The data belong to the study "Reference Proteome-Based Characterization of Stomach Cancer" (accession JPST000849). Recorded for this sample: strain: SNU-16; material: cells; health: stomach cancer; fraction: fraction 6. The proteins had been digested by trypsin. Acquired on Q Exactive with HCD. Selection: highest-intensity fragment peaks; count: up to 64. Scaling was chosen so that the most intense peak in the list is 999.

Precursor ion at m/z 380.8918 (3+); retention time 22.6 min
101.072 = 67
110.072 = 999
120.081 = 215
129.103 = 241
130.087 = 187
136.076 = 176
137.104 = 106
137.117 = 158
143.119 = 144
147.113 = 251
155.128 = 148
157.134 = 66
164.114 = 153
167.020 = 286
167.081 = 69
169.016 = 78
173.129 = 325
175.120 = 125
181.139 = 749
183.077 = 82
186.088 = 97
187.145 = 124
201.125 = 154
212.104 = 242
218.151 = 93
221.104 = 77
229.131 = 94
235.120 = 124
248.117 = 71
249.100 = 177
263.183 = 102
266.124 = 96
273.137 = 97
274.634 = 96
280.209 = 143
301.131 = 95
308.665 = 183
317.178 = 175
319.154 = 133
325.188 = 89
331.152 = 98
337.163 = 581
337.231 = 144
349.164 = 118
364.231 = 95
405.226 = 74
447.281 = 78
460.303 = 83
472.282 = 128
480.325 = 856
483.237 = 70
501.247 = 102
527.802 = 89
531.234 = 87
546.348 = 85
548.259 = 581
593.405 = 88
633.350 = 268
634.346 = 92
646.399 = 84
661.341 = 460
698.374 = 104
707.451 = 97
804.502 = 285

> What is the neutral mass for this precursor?
Neutral mass = 3 × (m/z − 1.00728) = 1139.654 Da.

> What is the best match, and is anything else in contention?
#1 AQHPNIVTVR[+6.0201] - 0.99

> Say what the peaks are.
m/z 101.072: imm Q
m/z 110.072: imm H
m/z 164.114: y1-NH3
m/z 173.129: int(VT-CO)
m/z 181.139: y1
m/z 183.077: b2-NH3
m/z 201.125: int(VT)
m/z 212.104: int(PN)
m/z 235.120: int(HP)
m/z 263.183: y2-NH3
m/z 266.124: b5-NH3^2
m/z 274.634: b5^2
m/z 280.209: y2
m/z 319.154: b3-H2O
m/z 325.188: int(PNI)
m/z 337.163: b3
m/z 349.164: int(HPN)
m/z 364.231: y3-NH3
m/z 480.325: y4
m/z 531.234: b5-NH3
m/z 548.259: b5
m/z 593.405: y5
m/z 633.350: a6
m/z 661.341: b6
m/z 707.451: y6
m/z 804.502: y7

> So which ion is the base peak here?
The peak at m/z 110.072 is the ion imm H, which here means the immonium ion of histidine.

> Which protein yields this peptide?
Cyclin-dependent kinase 11A (CDK11A, Q9UQ88), residues 480 to 489; it is shared, with other genes numbering 1.

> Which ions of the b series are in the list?
b3, b5 and b6.